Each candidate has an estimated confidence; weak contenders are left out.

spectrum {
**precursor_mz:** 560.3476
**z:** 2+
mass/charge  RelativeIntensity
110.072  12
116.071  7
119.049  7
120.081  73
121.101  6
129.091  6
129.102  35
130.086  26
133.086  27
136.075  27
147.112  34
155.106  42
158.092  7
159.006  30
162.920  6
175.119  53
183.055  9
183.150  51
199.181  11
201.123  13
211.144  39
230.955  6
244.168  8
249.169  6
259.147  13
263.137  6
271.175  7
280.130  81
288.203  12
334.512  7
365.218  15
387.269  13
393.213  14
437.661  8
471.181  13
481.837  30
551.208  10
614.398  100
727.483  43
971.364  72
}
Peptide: (-17.03)-QAPLINLVLR [99%]
Monoisotopic mass: 1118.6812 Da | Precursor error: -0.5 ppm | Share of listed intensity explained: 35% | Protein: non-specific serine/threonine protein kinase (LOC118272058, A0A2H1VPW2)
Matched peaks:
- 614.40: y5
- 280.13: b3
- 175.12: y1
- 727.48: y6
- 365.22: a4
- 393.21: b4
- 387.27: y3
- 288.20: y2
- 158.09: y1-NH3
- 271.18: y2-NH3

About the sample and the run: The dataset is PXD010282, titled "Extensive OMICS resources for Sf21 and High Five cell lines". The study's record names Spodoptera frugiperda and Trichoplusia ni. Recorded for this sample: strain: Sf21; material: cells; extract: tryptic peptides, high pH reversed-phase prefractionated; method: MaxQuant Andromeda peak list, HCD FTMS. The peptides result from digestion with trypsin. Multiply charged fragments may be listed at their singly charged m/z, since the data were charge-deconvoluted.